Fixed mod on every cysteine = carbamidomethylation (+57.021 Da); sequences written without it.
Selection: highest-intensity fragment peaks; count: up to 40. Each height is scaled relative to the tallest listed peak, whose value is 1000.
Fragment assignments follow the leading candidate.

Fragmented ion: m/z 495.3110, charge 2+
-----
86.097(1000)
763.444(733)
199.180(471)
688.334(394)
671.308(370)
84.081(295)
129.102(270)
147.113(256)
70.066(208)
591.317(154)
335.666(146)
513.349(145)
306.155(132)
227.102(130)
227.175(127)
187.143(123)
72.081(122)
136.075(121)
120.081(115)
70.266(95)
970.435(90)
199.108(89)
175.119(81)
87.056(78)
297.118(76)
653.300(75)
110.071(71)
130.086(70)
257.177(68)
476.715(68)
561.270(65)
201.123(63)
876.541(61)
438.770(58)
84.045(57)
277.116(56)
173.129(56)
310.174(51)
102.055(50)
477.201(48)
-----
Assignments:
y(1) +R: 175.119
y(4) +PLK: 513.349
y(4)++: 257.177
y(6) +SY: 763.444
y(7) +I: 876.541
y(7)++: 438.770
b(2) +II: 227.175
a(2): 199.180
IS-CO internal: 173.129
IS internal: 201.123
P immonium: 70.066
K-NH3 immonium: 84.081
L/I immonium: 86.097
Y immonium: 136.075
Rank 1: IISYPLKR (95%)
Chemical formula: C47H80N12O11
Precursor error: +0.5 ppm
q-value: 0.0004
Protein match: Uncharacterized protein (SAMN05444388_108177, A0A1M5RL74)
Residues: 48-55
Protein's organism: Flavobacterium johnsoniae
Observed mass: 988.607 Da
Order taken from the database: S3-Y4, P5-K7

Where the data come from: The sample was sourced from Flavobacterium johnsoniae. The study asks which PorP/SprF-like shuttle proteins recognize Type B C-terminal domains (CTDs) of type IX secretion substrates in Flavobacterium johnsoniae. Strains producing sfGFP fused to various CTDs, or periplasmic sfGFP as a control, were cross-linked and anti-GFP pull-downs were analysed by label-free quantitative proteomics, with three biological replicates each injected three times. Sample conditions: strain: CJ1827 (streptomycin-resistant derivative of ATCC 17061); material: cell lysate; medium: Casitone Yeast Extract (CYE); extract: anti-GFP co-immunoprecipitation after DSSO cross-linking. Protein cleavage by trypsin. Note that the instrument was Q Exactive Plus. Fragments with a clear isotope pattern were recalculated as singly charged ions.